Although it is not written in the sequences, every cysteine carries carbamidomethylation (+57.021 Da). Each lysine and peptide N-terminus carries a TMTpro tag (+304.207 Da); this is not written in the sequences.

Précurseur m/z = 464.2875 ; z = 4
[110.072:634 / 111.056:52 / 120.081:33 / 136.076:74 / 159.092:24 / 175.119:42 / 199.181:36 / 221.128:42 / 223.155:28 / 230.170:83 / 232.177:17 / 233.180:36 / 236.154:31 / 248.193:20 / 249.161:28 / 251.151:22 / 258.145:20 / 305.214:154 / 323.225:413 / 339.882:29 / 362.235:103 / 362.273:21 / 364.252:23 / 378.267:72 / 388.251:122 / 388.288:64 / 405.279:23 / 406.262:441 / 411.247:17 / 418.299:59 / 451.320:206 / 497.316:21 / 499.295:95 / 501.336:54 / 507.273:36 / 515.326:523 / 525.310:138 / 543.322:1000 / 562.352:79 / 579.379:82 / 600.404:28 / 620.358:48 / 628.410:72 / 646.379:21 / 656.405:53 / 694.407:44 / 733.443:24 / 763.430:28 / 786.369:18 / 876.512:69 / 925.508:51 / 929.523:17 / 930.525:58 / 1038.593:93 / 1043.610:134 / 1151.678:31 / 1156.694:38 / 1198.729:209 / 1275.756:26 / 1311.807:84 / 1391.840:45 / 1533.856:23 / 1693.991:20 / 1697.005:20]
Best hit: THLLTTLYVGK
Conf.: medium
Measured neutral mass: 1853.121 Da
Peak annotations: immonium H = 110.072 | immonium Y = 136.076 | internal-HL-CO = 223.155 | internal-HL = 251.151 | tag ion = 305.214 | a1 = 378.267 | b1 = 406.262 | y1 = 451.320 | a2 = 515.326 | b2-H2O = 525.310 | b2 = 543.322 | a3 = 628.410 | b3 = 656.405 | y8 = 1198.729

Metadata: The sample analysed here came from Python bivittatus. Conditions of this sample: material: heart ventricle tissue; mixed: pooled feeding timepoints (TMT multiplex). The sample was digested using trypsin. Measurements were performed with Q Exactive HF-X as the instrument. Where isotope peaks gave a fragment's charge, it was converted to its singly charged m/z.